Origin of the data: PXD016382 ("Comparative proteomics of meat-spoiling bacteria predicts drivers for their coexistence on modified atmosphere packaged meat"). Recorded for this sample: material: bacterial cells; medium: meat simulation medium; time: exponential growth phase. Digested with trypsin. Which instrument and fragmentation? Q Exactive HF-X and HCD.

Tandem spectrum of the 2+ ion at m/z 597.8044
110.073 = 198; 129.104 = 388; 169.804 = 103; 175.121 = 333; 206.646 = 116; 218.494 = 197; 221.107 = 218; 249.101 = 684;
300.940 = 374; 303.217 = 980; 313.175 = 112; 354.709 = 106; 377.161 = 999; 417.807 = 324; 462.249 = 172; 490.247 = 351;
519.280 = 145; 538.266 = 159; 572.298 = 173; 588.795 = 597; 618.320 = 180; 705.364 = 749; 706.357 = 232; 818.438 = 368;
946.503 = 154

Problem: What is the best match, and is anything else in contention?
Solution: [Gln->pyro-Glu]-QHQLSEADKR
Estimated confidence: 99%
Other candidates: none close

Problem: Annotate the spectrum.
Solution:
- imm. H, 110.073
- y1, 175.121
- a2, 221.107
- b2, 249.101
- y2, 303.217
- b3, 377.161
- a4, 462.249
- b4, 490.247
- p-H2O++, 588.795
- y5, 618.320
- y6, 705.364
- y7, 818.438
- y8, 946.503

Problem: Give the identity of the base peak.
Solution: The peak at m/z 377.161 belongs to b3, i.e. the first 3 residues (QHQ), charge 1+.

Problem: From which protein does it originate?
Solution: 16S rRNA (cytosine(967)-C(5))-methyltransferase (rsmB, A0AB35FYH1, Leuconostoc gelidum), residues 38 to 47 (other genes whose proteins hold it: 2).

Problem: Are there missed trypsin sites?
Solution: Uncut after K9; total 1.

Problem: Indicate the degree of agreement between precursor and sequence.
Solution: Theoretical m/z = 597.7967, thus error = +12.8 ppm.